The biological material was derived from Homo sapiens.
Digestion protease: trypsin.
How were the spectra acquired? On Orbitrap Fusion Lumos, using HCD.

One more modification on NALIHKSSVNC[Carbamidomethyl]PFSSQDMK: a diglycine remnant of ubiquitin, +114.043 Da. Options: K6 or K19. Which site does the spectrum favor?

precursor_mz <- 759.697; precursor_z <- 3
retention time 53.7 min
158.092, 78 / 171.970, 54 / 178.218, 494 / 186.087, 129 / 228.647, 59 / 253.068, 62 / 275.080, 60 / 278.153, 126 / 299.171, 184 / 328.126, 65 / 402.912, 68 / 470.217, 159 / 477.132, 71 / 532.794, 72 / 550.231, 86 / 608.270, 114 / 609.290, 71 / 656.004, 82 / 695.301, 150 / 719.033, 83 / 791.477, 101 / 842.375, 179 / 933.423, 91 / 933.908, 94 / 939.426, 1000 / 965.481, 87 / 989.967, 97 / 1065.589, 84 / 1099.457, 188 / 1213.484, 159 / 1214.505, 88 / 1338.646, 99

The residue carrying it is K6: NALIHK[GG]SSVNC[Carbamidomethyl]PFSSQDMK. Supporting ion data: y7 at 842.375, y8 at 939.426 and y9 at 1099.457. Fit: K6, not K19.

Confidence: confident
Labelled peaks: y2 = 278.153, y5 = 608.270, y6 = 695.301, y7 = 842.375, y8 = 939.426, y8(2+) = 470.217, y9 = 1099.457, y9(2+) = 550.231, y10 = 1213.484, y15(2+) = 933.423, y16(2+) = 989.967, b2 = 186.087, b3 = 299.171, b9(2+) = 532.794, b11 = 1338.646, a2 = 158.092, int. NC[Carbamidomethyl] = 275.080